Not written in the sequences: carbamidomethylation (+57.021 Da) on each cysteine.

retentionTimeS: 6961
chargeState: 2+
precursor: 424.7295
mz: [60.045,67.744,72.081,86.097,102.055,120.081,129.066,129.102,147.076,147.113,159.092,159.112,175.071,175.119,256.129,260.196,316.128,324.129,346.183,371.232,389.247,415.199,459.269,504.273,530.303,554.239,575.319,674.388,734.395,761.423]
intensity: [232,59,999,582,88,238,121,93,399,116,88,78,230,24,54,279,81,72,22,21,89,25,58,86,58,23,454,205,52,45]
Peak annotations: 60.05 a1, 72.08 imm V, 86.10 imm L/I, 102.06 imm E, 129.10 y1-H2O, 147.08 a2, 147.11 y1, 159.09 imm W, 175.07 b2, 256.13 b3-H2O, 260.20 y2, 316.13 WE internal, 371.23 y3-H2O, 389.25 y3, 415.20 VWE internal, 575.32 y4, 674.39 y5, 761.42 y6
Possible peptides:
- SSVWELK	99%
Elemental formula: C39H61N9O12; Calculated monoisotopic mass: 847.4440 Da; Share of listed intensity explained: 82%; Cleavages seen: 6 of 6; Organism: Pseudomonas putida

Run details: The analysed material came from Pseudomonas putida KT2440. The sample: strain: PaW85 (KT2440 isogenic); material: whole cells; genotype: wild type; medium: M9 glucose + casamino acids; time: mid-log phase. Proteolysis: trypsin. Tandem mass spectra were obtained on LTQ Orbitrap XL.